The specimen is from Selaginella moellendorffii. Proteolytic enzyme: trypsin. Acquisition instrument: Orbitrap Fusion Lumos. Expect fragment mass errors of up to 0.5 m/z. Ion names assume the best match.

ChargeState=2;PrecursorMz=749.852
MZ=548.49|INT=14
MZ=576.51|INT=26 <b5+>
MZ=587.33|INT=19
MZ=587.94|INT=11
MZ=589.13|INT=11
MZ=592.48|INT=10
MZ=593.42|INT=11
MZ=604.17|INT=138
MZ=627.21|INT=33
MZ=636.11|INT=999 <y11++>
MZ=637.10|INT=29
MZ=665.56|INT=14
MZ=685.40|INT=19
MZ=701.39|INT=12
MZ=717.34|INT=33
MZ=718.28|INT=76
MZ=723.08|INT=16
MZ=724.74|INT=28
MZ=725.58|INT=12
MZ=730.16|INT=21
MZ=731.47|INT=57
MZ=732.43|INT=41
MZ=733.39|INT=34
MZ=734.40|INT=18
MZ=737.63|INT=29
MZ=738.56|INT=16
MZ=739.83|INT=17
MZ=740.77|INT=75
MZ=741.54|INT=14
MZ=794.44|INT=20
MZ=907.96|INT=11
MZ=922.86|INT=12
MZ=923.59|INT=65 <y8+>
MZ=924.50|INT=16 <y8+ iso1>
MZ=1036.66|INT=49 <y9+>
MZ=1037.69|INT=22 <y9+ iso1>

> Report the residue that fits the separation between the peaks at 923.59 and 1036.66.
With a residue mass of 113.08, leucine or isoleucine (L/I) matches the gap of 113.07.

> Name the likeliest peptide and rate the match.
LDPHIEEQM[Oxidation]ASGR (0.99)